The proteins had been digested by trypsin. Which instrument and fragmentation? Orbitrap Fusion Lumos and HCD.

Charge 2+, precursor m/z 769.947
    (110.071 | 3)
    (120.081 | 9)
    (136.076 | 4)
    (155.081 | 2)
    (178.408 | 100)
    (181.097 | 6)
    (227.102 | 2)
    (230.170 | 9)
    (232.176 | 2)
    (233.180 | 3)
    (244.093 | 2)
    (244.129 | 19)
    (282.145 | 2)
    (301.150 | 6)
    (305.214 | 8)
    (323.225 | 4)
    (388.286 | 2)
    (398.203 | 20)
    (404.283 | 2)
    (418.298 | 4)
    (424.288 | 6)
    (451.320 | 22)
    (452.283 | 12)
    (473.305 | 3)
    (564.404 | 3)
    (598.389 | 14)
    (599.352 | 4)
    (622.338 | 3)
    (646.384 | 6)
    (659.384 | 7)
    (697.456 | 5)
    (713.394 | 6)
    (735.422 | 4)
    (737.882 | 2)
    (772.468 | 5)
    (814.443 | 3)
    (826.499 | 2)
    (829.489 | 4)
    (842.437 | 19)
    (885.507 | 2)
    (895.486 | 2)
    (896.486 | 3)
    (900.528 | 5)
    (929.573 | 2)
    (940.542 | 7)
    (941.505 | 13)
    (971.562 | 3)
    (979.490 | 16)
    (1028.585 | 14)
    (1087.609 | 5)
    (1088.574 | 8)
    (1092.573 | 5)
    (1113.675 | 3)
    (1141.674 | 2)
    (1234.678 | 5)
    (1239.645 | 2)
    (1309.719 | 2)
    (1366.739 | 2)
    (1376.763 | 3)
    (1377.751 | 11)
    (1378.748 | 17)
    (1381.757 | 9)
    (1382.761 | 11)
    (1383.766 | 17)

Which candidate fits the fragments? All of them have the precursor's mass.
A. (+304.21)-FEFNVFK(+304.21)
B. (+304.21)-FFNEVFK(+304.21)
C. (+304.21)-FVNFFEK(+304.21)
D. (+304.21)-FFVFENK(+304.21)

B - (+304.21)-FFNEVFK(+304.21).

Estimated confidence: 0.99
Annotation: 451.320 is y1, 598.389 is y2, 697.456 is y3, 826.499 is y4, 940.542 is y5, 1087.609 is y6, 452.283 is b1, 599.352 is b2, 713.394 is b3, 842.437 is b4, 941.505 is b5, 1088.574 is b6, 424.288 is a1, 814.443 is a4, 120.081 is immonium F, 305.214 is intact tag